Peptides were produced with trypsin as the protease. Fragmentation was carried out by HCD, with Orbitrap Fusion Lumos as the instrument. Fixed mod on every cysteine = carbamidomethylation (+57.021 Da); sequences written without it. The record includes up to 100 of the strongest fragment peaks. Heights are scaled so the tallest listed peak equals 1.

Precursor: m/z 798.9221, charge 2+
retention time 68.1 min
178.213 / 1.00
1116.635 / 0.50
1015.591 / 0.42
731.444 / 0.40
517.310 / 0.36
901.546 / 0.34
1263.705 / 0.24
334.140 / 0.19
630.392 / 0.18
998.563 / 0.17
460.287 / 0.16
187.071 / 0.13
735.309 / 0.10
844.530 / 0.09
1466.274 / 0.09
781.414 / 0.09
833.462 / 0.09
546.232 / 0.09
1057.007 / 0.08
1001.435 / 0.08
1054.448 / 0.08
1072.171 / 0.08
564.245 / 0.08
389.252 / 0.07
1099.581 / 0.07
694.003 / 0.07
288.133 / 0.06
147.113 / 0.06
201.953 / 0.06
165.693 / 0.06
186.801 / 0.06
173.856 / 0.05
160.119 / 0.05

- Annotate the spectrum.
  147.113 y1 +K; 389.252 y2 +K[GG]; 460.287 y3 +A; 517.310 y4 +G; 630.392 y5 +L; 731.444 y6 +T; 844.530 y7 +L; 901.546 y8 +G; 1015.591 y9 +N; 1116.635 y10 +T; 1263.705 y11 +F; 187.071 b2 +EG; 334.140 b3 +F; 998.563 y9-NH3; 564.245 b5-H2O; 735.309 b7-H2O

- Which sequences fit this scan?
  EGFFTNGLTLGAK[GG]K (confidence 99%)

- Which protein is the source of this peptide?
  Profilin-2 (PFN2, P35080), residues 57 to 70.